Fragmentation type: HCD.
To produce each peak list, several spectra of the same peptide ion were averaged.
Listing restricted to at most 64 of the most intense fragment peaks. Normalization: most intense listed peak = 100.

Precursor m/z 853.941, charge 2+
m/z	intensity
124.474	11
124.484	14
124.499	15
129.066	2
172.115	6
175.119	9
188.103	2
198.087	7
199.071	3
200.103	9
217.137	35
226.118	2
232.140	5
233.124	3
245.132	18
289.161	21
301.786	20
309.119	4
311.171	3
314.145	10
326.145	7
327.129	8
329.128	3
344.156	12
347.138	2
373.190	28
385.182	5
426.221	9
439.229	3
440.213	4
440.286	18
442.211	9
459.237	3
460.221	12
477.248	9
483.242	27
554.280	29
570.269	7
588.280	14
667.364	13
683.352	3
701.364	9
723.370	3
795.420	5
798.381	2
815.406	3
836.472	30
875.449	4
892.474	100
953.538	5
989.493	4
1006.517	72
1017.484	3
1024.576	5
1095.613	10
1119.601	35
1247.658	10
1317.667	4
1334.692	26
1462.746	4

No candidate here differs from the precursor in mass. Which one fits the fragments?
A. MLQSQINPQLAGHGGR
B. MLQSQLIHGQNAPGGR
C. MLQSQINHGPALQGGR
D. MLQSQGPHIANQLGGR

A fits best.

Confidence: near certain, 99%
Interpreted peaks:
m/z 175.119: y1
m/z 232.140: y2
m/z 289.161: y3
m/z 426.221: y4
m/z 483.242: y5
m/z 554.280: y6
m/z 667.364: y7
m/z 795.420: y8
m/z 892.474: y9
m/z 1006.517: y10
m/z 1119.601: y11
m/z 1247.658: y12
m/z 1334.692: y13
m/z 1462.746: y14
m/z 245.132: b2
m/z 373.190: b3
m/z 460.221: b4
m/z 588.280: b5
m/z 701.364: b6
m/z 815.406: b7
m/z 875.449: y9-NH3
m/z 989.493: y10-NH3
m/z 1317.667: y13-NH3
m/z 723.370: y14-NH3²⁺
m/z 442.211: b4-H2O
m/z 570.269: b5-H2O
m/z 683.352: b6-H2O
m/z 798.381: b7-NH3
m/z 217.137: a2
m/z 129.066: internal AG
m/z 226.118: internal PQ
m/z 326.145: internal QSQ-H2O
m/z 344.156: internal QSQ